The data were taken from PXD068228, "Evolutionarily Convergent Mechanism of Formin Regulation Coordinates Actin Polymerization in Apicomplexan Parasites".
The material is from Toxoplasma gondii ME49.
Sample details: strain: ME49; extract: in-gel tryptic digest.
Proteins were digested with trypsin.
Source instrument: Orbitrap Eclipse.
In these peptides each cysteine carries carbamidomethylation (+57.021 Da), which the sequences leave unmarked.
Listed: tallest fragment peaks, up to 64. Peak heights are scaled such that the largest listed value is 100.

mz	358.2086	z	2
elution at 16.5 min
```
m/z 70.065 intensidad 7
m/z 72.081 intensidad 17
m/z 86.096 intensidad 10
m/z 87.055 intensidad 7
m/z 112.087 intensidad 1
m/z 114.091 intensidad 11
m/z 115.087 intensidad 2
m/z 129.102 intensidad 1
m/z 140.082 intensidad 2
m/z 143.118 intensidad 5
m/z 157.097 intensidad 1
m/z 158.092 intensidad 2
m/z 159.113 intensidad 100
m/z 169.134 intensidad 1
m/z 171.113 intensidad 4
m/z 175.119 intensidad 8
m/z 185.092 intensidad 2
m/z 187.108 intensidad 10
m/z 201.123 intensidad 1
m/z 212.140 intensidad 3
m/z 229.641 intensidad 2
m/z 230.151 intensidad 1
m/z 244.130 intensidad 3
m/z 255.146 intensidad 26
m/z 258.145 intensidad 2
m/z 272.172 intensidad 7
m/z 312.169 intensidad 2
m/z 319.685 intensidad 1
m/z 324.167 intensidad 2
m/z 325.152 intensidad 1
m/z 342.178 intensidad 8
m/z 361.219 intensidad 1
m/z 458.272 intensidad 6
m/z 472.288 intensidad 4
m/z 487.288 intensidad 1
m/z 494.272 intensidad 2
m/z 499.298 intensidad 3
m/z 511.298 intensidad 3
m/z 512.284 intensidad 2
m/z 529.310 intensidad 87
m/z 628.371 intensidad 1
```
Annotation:
P immonium	70.065
V immonium	72.081
L/I immonium	86.096
R-NH3 immonium	112.087
internal VG-CO	129.102
internal GL-CO	143.118
internal VG	157.097
y1-NH3	158.092
a2	159.113
internal GL	171.113
y1	175.119
internal SP	185.092
b2	187.108
internal LS	201.123
b3	244.130
y2-NH3	255.146
internal GLS	258.145
y2	272.172
y3-NH3	342.178
y4	472.288
y5-H2O	511.298
y5-NH3	512.284
y5	529.310
Peptide call: SVGLSPR (very strong, 99%)
Formula: C30H54N10O10
Calculated monoisotopic mass: 714.4024 Da
Error: +0.3 ppm
Intensity explained: 86%
Taxon: Toxoplasma gondii